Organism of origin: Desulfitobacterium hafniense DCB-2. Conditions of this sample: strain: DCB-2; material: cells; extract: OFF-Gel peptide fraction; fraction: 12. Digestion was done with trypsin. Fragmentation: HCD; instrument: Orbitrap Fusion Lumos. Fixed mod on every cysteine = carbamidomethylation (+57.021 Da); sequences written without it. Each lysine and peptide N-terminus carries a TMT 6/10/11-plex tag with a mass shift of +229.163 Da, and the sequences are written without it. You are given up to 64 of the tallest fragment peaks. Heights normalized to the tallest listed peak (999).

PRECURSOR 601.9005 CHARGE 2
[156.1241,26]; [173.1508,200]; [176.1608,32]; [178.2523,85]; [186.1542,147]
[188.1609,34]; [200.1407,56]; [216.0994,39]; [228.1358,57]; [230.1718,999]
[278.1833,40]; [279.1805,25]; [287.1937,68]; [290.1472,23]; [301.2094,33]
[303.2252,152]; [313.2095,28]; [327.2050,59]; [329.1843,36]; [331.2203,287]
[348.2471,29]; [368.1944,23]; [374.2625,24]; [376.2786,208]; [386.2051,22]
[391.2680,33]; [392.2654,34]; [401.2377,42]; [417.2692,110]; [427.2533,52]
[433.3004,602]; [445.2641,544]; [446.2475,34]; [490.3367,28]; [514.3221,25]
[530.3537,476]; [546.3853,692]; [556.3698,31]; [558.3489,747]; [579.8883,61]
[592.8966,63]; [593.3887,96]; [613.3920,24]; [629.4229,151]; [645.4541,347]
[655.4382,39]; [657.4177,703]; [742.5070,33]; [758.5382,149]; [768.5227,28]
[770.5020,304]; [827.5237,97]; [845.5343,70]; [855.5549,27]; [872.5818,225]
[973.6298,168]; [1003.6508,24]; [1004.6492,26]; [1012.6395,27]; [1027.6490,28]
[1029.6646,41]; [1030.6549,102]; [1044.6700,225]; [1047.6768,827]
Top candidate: TNLVLGK
Chance of being right: 99%
Next best: nothing close
Mods: only the fixed ones | Calculated monoisotopic mass: 1201.7800 Da | Precursor mass error: +5.4 ppm | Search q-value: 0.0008 | Protein: Arylsulfotransferase (Dhaf_0171, B8FZF6) | Residues: 499-505 | Organism: Desulfitobacterium hafniense | Stretches of unproven order: none
Identified fragments: {"200.1407": "int. NL-CO", "228.1358": "int. NL", "230.1718": "tag ion", "303.2252": "a(1)", "327.2050": "int. NLV", "331.2203": "b(1)", "376.2786": "y(1)", "417.2692": "a(2)", "427.2533": "b(2)-H2O", "433.3004": "y(2)", "445.2641": "b(2)", "530.3537": "a(3)", "546.3853": "y(3)", "558.3489": "b(3)", "592.8966": "prec-H2O++", "593.3887": "prec-NH3++", "629.4229": "a(4)", "645.4541": "y(4)", "657.4177": "b(4)", "742.5070": "a(5)", "758.5382": "y(5)", "770.5020": "b(5)", "827.5237": "b(6)", "855.5549": "y(6)-NH3", "872.5818": "y(6)"}